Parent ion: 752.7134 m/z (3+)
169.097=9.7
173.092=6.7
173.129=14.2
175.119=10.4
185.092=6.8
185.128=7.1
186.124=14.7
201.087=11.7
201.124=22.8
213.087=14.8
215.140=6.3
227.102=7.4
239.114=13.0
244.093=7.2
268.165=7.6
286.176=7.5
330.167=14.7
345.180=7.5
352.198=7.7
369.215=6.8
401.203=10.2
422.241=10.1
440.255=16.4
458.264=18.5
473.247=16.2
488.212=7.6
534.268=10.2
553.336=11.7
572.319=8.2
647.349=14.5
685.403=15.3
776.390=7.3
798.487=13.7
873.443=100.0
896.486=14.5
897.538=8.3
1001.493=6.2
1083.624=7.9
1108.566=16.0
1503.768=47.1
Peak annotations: 175.119: y1, 534.268: y6, 647.349: y7, 776.390: y8, 873.443: y9, 896.486: b9, 1108.566: b11, 186.124: a2, 330.167: ELS internal, 488.212: PDFQ internal
ID: [Carbamidomethyl]-VGVKPVGSDPDFQPELSGAGSR (doubtful, 25%); else VGVK[Carbamidomethyl]PVGSDPDFQPELSGAGSR (doubtful, 5%); else none of these (leaning, 70%)
Neutral mass: 2255.118 Da

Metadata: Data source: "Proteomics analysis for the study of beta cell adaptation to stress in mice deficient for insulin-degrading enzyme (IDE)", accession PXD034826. Sample: Mus musculus. Sample details: strain: NOD; material: pancreatic islets. Digest: trypsin. Spectrometer: timsTOF. Fragments with a clear isotope pattern were recalculated as singly charged ions.